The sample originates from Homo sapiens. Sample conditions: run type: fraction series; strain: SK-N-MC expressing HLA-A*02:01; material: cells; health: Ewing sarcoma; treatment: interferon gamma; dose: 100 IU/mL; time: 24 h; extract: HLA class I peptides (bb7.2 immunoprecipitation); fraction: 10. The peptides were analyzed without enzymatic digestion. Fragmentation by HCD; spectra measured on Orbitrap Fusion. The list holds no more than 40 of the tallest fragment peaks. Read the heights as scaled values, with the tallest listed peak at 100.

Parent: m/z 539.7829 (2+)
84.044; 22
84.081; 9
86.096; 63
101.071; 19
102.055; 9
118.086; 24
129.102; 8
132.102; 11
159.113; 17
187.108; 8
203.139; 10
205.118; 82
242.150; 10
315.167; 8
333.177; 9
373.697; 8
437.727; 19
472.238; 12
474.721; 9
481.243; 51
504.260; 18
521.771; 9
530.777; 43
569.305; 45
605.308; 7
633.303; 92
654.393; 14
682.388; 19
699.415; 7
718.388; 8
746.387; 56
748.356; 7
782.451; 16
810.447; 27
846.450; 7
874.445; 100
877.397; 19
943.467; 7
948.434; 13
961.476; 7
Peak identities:
ion	m/z
b7	874.445
b5	633.303
y2	205.118
imm(L/I)	86.096
b6	746.387
b8++	481.243
b5-CH4SO	569.305
precursor-H2O++	530.777
b7-CH4SO	810.447
y1	118.086
imm(E-H2O)	84.044
b7++	437.727
imm(Q)	101.071
b6-CH4SO	682.388
b4	504.260
b8-H2O++	472.238
int. LQ	242.150
y3	333.177
imm(E)	102.055
y3-H2O	315.167
b6++	373.697
a6	718.388
y2-H2O	187.108
b8	961.476
a5	605.308
b8-H2O	943.467
a7	846.450
Peptide matches:
#1 RM[Oxidation]SIELQSV, 0.99
Modified residues: oxidation on M2
Formula: C44H79N13O16S
Precursor error: +2.2 ppm
Cleavages seen: 5 of 8
Protein: Spindle assembly abnormal protein 6 homolog (SASS6, Q6UVJ0)
Residues: 27-35
Protein's organism: Homo sapiens
Precursor neutral mass: 1077.551 Da
Order not fixed by the main ion series: R1-I4